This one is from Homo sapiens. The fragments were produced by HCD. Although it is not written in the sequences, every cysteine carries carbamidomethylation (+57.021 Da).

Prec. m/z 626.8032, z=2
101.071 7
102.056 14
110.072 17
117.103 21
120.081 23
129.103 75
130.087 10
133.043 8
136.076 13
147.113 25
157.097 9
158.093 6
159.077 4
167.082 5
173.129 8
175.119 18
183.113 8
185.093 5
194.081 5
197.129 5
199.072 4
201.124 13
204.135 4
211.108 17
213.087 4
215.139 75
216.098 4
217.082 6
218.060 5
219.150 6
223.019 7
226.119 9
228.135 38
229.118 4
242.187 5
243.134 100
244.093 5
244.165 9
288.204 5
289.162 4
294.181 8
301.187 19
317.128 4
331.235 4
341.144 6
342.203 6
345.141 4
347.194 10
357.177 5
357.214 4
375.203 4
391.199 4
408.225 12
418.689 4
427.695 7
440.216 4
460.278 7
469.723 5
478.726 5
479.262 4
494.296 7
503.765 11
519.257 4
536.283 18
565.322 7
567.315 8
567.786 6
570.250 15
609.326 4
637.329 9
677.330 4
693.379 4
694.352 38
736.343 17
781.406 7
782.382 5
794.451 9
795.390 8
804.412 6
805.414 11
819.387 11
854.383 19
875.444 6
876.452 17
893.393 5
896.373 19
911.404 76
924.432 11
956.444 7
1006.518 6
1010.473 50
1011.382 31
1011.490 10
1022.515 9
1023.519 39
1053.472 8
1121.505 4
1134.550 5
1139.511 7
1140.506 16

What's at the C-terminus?
Lysine (K).

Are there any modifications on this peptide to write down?
No, there is none to report.

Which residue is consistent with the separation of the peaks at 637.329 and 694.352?
The observed gap, 57.023, agrees with the residue mass of glycine (G), 57.021.

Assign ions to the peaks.
* 147.113 = y1 +K
* 294.181 = y2 +F
* 408.225 = y3 +N
* 479.262 = y4 +A
* 536.283 = y5 +G
* 637.329 = y6 +T
* 694.352 = y7 +G
* 854.383 = y8 +C
* 427.695 = y8^2
* 911.404 = y9 +G
* 1010.473 = y10 +V
* 1139.511 = y11 +E
* 243.134 = b2 +LE
* 342.203 = b3 +V
* 129.103 = y1-H2O
* 130.087 = y1-NH3
* 391.199 = y3-NH3
* 519.257 = y5-NH3
* 677.330 = y7-NH3
* 418.689 = y8-H2O^2
* 893.393 = y9-H2O
* 1121.505 = y11-H2O
* 215.139 = a2
* 216.098 = GTG internal
* 317.128 = VGC internal
* 102.056 = imm. E
* 120.081 = imm. F
* 133.043 = imm. C(cam)

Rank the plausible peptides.
LEVGCGTGANFK
Conf.: 99%
Likely also present: VQFASQELAEK [z=2] - b2 228.135, y3 347.194, b3 375.203, y4 460.278, y7 804.412, y8 875.444, y9 1022.515